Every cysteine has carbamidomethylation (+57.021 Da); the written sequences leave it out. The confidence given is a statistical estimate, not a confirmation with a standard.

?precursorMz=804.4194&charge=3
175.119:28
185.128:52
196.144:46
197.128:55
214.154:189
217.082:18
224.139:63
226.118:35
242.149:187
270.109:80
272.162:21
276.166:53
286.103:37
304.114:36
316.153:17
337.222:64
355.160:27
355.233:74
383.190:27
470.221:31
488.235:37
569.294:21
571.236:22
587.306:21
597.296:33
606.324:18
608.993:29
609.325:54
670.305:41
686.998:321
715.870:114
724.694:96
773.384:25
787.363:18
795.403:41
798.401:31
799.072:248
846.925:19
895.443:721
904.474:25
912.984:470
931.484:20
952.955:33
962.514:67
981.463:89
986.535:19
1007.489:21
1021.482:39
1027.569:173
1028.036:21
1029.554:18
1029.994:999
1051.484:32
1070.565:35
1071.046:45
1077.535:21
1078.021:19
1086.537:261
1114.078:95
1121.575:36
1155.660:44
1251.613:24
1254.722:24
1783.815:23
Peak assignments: y1 +R (175.119); y8 (1027.569); y9 +K (1155.660); y10 +V (1254.722); y15²⁺ (912.984); y16²⁺ +V (962.514); y18²⁺ +SE (1070.565); y19²⁺ +S (1114.078); b2 +AL (185.128); b3 +S (272.162); b5 +SE (488.235); b6 +V (587.306); y15-NH3²⁺ (904.474); b5-H2O (470.221); b6-H2O (569.294); b8-NH3 (795.403); int(SSE-H2O) (286.103); int(SSE) (304.114); int(SEV) (316.153); int(PQE) (355.160); int(LLQ) (355.233); int(PQESE) (571.236); int(PQESEV) (670.305)
Leading candidate: ALSSEVPQESEVKPCLLQLQR [very likely, 90%]
Modifications: only the fixed ones
Molecular formula: C103H175N29O35S
Theoretical neutral mass: 2410.2526 Da
Precursor error: -6.7 ppm
Explained intensity: 25%
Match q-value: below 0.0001
Taxon: Cricetulus griseus
Observed mass: 2410.236 Da

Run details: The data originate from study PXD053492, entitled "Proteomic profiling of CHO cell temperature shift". The specimen is from Cricetulus griseus. The sample: strain: CHO-K1 (monoclonal antibody producing); material: cells; medium: SFM-II; treatment: 37 °C (no shift). Enzymatic digestion was performed using trypsin. Fragmentation was carried out by HCD, with Orbitrap Eclipse as the instrument.